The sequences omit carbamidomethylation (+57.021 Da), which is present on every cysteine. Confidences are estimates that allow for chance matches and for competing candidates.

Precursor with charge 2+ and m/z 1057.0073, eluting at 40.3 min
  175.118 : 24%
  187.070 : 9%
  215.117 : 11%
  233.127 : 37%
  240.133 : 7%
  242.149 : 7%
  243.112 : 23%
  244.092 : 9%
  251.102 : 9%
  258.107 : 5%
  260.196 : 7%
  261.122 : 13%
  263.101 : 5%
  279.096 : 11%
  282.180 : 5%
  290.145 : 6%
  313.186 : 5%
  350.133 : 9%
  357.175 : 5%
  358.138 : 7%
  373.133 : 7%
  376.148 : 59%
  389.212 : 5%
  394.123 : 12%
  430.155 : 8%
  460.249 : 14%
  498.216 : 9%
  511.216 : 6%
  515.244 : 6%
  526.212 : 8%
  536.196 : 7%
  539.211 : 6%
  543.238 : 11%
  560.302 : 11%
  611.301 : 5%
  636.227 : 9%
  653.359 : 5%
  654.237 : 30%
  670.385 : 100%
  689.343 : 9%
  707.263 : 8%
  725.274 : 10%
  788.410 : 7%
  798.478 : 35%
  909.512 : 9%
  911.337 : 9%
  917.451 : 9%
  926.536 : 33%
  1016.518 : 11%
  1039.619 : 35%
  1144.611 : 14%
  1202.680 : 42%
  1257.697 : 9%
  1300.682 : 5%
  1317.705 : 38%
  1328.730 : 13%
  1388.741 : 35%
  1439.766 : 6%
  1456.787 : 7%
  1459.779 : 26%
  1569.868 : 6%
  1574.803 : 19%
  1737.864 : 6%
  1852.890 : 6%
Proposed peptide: [+42.0106]-AFDYDAADYLQKPIAVDR
Estimated confidence: fair
Could also be: n/a
Peak assignments: 175.12 = y1, 187.07 = internal DA, 233.13 = a2, 242.15 = internal LQ, 243.11 = b2-18, 251.10 = internal DY-28, 258.11 = internal DAA, 261.12 = b2, 263.10 = internal FD, 279.10 = internal DY, 282.18 = internal PIA, 290.15 = y2, 350.13 = internal YDA, 358.14 = b3-18, 373.13 = internal DAAD, 376.15 = b3, 389.21 = y3, 394.12 = internal DYD, 460.25 = y4, 511.22 = a4, 539.21 = b4, 636.23 = b5-18, 653.36 = y6-17, 654.24 = b5, 670.39 = y6, 707.26 = b6-18, 725.27 = b6, 798.48 = y7, 909.51 = y8-17, 911.34 = b8, 926.54 = y8, 1039.62 = y9, 1202.68 = y10, 1300.68 = y11-17, 1317.71 = y11, 1388.74 = y12, 1459.78 = y13, 1574.80 = y14, 1737.86 = y15, 1852.89 = y16

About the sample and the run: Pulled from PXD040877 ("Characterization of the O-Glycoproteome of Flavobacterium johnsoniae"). The sample comes from Flavobacterium johnsoniae UW101. Conditions of this sample: strain: UW101; material: soluble fraction; extract: SDS-PAGE gel bands, trypsin digest. Protease for the digest: trypsin. The instrument in this experiment was Orbitrap Fusion Lumos.